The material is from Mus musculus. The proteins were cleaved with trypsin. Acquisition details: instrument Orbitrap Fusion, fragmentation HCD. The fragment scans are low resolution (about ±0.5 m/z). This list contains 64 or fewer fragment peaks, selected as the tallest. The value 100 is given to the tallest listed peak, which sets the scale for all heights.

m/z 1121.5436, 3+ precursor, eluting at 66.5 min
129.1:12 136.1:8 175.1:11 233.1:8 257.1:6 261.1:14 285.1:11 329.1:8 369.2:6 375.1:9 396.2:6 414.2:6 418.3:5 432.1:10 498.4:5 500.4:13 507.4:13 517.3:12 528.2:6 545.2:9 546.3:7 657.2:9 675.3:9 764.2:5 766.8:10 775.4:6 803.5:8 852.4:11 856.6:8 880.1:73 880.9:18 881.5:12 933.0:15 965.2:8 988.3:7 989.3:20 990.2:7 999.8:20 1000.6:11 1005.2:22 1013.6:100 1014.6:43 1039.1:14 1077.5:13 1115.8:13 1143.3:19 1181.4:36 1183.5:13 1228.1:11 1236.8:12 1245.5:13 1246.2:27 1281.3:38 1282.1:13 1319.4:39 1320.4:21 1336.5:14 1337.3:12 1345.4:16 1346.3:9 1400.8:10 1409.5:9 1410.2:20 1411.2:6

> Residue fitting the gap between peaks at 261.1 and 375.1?
The spacing comes out at 114.0. That corresponds to asparagine (N), residue mass 114.0.

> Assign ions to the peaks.
1013.6 y9 | 1014.6 y9 M+1 | 1281.3 y24^2 | 1181.4 y22^2 | 989.3 y18^2 | 1345.4 y25^2 | 933.0 y17^2 | 261.1 b2 | 1039.1 y19^2 | 1183.5 y11 | 1245.5 y23^2 | 1115.8 precursor-H2O^3 | 507.4 y9^2 | 129.1 y1-H2O | 517.3 a5 | 1236.8 y23-H2O^2 | 432.1 b4 | 657.2 b6-NH3 or y6-H2O | 545.2 b5 | 1409.5 b26^2 or y26^2 | 375.1 b3 | 675.3 y6 | 803.5 y7 | 233.1 a2 | 414.2 b4-H2O | 418.3 y4

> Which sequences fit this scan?
MENGLEQAEGQVVLHGDEDQGIPLQEQGTLK (0.99)

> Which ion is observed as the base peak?
The signal at m/z 1013.6 is annotated y9: the last 9 residues (PLQEQGTLK), charge 1+.

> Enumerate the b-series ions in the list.
b2, b3, b4 and b5.

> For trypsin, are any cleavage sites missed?
Count: 0.